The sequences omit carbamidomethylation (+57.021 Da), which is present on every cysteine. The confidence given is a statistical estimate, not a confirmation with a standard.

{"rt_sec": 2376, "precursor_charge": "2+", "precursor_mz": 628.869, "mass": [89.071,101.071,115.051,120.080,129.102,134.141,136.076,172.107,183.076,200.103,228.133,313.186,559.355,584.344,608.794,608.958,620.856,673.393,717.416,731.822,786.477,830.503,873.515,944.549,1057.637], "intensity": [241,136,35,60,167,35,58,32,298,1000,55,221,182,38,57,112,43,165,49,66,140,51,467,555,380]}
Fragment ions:
* 559.355 = y(4)
* 673.393 = y(5)
* 786.477 = y(6)
* 873.515 = y(7)
* 944.549 = y(8)
* 1057.637 = y(9)
* 200.103 = b(2)
* 313.186 = b(3)
* 584.344 = b(6)
* 129.102 = y(1)-H2O
* 183.076 = b(2)-NH3
* 172.107 = a(2)
* 228.133 = internal-LN
* 101.071 = Q immonium
Peptide: AQLASLNGK[+114.0429]LK, good
Formula: C54H97N17O17 | Theoretical neutral mass: 1255.7248 Da | Share of listed intensity explained: 83% | Cleavages seen: 6 of 10 | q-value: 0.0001

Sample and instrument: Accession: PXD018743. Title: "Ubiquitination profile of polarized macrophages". The sample was prepared from Mus musculus. Sample conditions: material: macrophages; treatment: lipopolysaccharide; extract: K-ε-GG ubiquitin remnant peptide enrichment. Cleaved with trypsin. The spectra come from Q Exactive, and fragmentation was by HCD.